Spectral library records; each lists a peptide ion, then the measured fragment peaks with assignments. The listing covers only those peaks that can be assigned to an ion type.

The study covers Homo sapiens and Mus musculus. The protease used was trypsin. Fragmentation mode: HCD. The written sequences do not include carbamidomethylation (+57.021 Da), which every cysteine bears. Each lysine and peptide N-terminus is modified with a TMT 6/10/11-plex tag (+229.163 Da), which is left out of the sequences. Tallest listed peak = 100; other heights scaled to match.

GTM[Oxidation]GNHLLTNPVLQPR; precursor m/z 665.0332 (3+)
110.071(100) (immonium H) | 175.118(22) (y_1) | 230.170(98) (cleaved tag) | 255.145(36) (y_2-NH3) | 272.171(33) (y_2) |
310.212(9) (internal PVL) | 360.245(10) (a_2) | 388.239(11) (b_2) | 413.199(8) (b_6-H2O²⁺) | 413.693(12) (b_6-NH3²⁺) |
422.202(85) (b_6²⁺) | 438.270(12) (internal PVLQ) | 478.743(19) (b_7²⁺) | 513.313(16) (y_4) | 528.295(8) (b_4-CH4SO) |
592.295(14) (b_4) | 642.340(98) (b_5-CH4SO) | 678.344(11) (a_5) | 706.339(70) (b_5) | 709.434(80) (y_6) |
779.397(18) (b_6-CH4SO) | 806.452(8) (y_7-NH3) | 823.475(30) (y_7) | 843.398(12) (b_6) | 924.522(62) (y_8) |
1037.606(60) (y_9) | 1150.685(13) (y_10) | 1151.695(17) (y_10 isotope)
Chance of being right: 99%

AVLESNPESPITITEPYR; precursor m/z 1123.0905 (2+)
175.119(31) (y_1) | 185.092(5) (internal SP) | 211.144(8) (internal PI) | 215.138(9) (internal IT) | 227.103(8) (internal PE) |
230.169(78) (cleaved tag) | 233.127(12) (internal PY-CO) | 261.123(7) (internal PY) | 273.212(35) (a_1) | 294.182(11) (internal PIT-H2O) |
296.124(7) (internal PES-H2O) | 301.207(100) (b_1) | 312.192(8) (internal PIT) | 314.135(8) (internal PES) | 321.156(8) (y_2-NH3) |
372.281(28) (a_2) | 400.275(92) (b_2) | 418.206(19) (y_3-NH3) | 435.235(82) (y_3) | 485.365(10) (a_3) |
513.359(58) (b_3) | 614.406(16) (a_4) | 642.401(66) (b_4) | 665.320(10) (y_5) | 711.430(12) (b_5-H2O) |
729.430(27) (b_5) | 815.483(18) (a_6) | 825.468(8) (b_6-H2O) | 843.475(39) (b_6) | 844.476(42) (b_6 isotope) |
1052.545(8) (b_8-NH3) | 1069.575(7) (b_8) | 1089.585(21) (y_9) | 1090.588(26) (y_9 isotope) | 1114.595(13) (precursor-NH3²⁺) |
1156.590(17) (b_9) | 1176.619(15) (y_10) | 1402.719(36) (y_12) | 1403.726(55) (y_12 isotope) | 1603.775(12) (y_14)
Chance of being right: 90%

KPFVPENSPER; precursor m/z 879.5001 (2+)
175.118(31) (y_1) | 227.102(9) (internal PE) | 230.170(95) (cleaved tag) | 384.188(14) (y_3-NH3) | 401.217(9) (y_3) |
428.176(13) (internal PENS) | 488.249(12) (y_4) | 559.433(43) (a_1) | 587.428(90) (b_1) | 602.289(23) (y_5) |
635.889(8) (b_7²⁺) | 679.384(8) (b_8²⁺) | 803.557(7) (a_3) | 828.390(20) (y_7) | 831.552(17) (b_3) |
870.484(8) (precursor-H2O²⁺) | 870.996(10) (precursor-NH3²⁺) | 902.623(15) (a_4) | 930.618(21) (b_4) | 1154.551(8) (y_10-NH3) |
1171.576(100) (y_10) | 1583.875(8) (b_10)
Chance of being right: 99%

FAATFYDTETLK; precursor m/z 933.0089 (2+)
120.081(5) (immonium F) | 136.075(5) (immonium Y) | 230.170(100) (cleaved tag) | 349.244(12) (a_1) | 376.275(49) (y_1) |
377.238(21) (b_1) | 420.280(8) (a_2) | 448.276(26) (b_2) | 489.361(9) (y_2) | 491.320(5) (a_3) |
519.313(18) (b_3) | 590.408(10) (y_3) | 592.360(4) (a_4) | 602.346(8) (b_4-H2O) | 620.360(21) (b_4) |
719.442(4) (y_4) | 767.436(7) (b_5) | 820.493(10) (y_5) | 924.492(8) (precursor-NH3²⁺) | 1045.516(9) (b_7) |
1046.516(10) (b_7 isotope) | 1098.581(4) (y_7)
Chance of being right: 99%

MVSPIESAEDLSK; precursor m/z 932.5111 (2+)
183.148(3) (internal PI-CO) | 211.143(3) (internal PI) | 230.169(100) (cleaved tag) | 333.215(26) (a_1) | 340.185(3) (internal PIE) |
361.210(62) (b_1) | 376.275(25) (y_1) | 427.219(4) (internal SPIE) | 432.284(13) (a_2) | 460.278(43) (b_2) |
463.307(24) (y_2) | 519.316(7) (a_3) | 529.302(5) (b_3-H2O) | 547.310(39) (b_3) | 576.391(35) (y_3) |
691.416(11) (y_4) | 729.451(3) (a_5) | 757.446(8) (b_5) | 820.460(6) (y_5) | 858.491(3) (a_6) |
886.487(10) (b_6) | 887.493(11) (b_6 isotope) | 891.495(5) (y_6) | 973.517(4) (b_7) | 974.520(5) (b_7 isotope) |
978.528(11) (y_7) | 1107.566(8) (y_8) | 1108.574(10) (y_8 isotope) | 1288.631(8) (b_10) | 1317.705(11) (y_10) |
1387.721(4) (y_11-NH3) | 1404.733(6) (y_11)
Chance of being right: 99%